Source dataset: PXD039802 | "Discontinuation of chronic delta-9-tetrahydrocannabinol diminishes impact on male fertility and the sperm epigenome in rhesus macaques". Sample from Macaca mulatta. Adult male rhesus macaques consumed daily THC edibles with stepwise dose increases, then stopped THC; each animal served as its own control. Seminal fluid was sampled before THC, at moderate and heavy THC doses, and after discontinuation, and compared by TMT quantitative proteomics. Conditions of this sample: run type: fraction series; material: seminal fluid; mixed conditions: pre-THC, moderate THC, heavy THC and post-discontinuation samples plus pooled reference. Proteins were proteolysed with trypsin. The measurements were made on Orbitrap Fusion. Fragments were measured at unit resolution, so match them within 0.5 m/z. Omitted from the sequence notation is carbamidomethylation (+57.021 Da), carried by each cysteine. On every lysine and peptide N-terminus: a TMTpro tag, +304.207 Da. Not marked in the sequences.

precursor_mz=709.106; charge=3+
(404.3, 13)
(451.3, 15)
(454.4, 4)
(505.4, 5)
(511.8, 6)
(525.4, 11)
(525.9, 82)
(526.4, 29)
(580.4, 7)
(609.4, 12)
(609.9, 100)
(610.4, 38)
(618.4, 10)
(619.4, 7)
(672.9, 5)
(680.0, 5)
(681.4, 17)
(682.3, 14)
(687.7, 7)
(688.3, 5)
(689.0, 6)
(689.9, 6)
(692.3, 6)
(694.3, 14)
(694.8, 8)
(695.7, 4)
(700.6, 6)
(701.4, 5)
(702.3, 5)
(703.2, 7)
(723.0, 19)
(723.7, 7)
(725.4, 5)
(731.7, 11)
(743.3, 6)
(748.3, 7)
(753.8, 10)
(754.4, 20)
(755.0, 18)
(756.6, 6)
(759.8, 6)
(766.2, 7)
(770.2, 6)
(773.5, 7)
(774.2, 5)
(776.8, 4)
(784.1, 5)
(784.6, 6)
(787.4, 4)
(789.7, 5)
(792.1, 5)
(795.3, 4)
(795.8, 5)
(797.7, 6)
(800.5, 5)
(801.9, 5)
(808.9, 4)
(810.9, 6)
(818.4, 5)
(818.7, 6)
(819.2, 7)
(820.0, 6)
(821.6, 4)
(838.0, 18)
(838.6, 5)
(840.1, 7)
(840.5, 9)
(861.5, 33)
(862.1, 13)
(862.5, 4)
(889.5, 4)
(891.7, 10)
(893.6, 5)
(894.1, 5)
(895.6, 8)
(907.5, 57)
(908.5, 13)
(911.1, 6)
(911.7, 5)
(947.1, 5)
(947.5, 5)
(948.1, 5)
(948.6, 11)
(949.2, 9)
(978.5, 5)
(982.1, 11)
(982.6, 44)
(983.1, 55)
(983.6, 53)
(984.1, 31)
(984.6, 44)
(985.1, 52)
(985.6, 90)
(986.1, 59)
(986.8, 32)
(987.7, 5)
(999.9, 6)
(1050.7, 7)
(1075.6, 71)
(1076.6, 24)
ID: VTIKPAPETEK
Posterior probability: 99%
Mods: only the fixed ones | Molecular formula: C78[13C]21H168N16[15N]6O27 | Calculated mass: 2124.2976 Da | Cleavages seen: 9 of 10
What each peak is:
609.9	b6²⁺
525.9	b4²⁺
1075.6	y7
907.5	y5
861.5	y10²⁺
1076.6	y7 isotope
754.4	y8²⁺
723.0	b8²⁺
838.0	b10²⁺
681.4	y3
451.3	y1
404.3	b1
908.5	y5 isotope
618.4	b3
1050.7	b4
580.4	y2
505.4	b2
978.5	y6